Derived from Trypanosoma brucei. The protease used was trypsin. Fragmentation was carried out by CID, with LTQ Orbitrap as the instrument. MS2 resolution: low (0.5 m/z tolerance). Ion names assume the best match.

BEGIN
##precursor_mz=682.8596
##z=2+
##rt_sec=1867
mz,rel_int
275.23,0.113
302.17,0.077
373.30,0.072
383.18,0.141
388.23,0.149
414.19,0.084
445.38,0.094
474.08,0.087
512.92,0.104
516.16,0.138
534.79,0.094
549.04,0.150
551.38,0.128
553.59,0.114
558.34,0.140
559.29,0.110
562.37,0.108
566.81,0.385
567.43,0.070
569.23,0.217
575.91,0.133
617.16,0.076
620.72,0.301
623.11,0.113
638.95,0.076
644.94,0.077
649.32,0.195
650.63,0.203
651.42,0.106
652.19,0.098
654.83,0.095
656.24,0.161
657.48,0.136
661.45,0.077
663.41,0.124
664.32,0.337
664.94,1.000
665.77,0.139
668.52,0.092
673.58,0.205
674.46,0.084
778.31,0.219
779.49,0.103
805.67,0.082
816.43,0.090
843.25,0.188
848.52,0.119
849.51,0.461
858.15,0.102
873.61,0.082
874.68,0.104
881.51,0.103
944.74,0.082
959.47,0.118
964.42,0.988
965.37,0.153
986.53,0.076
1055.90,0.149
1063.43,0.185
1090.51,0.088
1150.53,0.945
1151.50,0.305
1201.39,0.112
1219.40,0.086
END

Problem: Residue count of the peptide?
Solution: A total of 13 residues.

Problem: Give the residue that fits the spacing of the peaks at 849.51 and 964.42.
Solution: The gap comes to 114.91. The residue that fits is aspartate (D), residue mass 115.03.

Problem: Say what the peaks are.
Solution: y3 = 275.23, y4 = 388.23, y6 = 649.32, y7 = 778.31, y8 = 849.51, y9 = 964.42, y10 = 1063.43, y11 = 1150.53, y11++ = 575.91, b3 = 302.17, b5 = 516.16, b10 = 1090.51, y11-H2O++ = 566.81, y12-H2O++ = 617.16, b4-H2O = 383.18, b6-H2O = 569.23, b9-H2O = 959.47, a4 = 373.30, y7 isotope = 779.49, y9 isotope = 965.37, y11 isotope = 1151.50

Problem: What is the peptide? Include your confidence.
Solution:
- ITSVDAENFLGAK - near certain, 99%

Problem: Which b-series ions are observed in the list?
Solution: b3, b5 and b10.

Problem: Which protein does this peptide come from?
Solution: Protein phosphatase 1, regulatory subunit, putative (Tb05.29K2.820, Q57VV4), residues 263 to 275.

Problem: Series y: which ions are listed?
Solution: y3, y4, y6, y7, y8, y9, y10 and y11.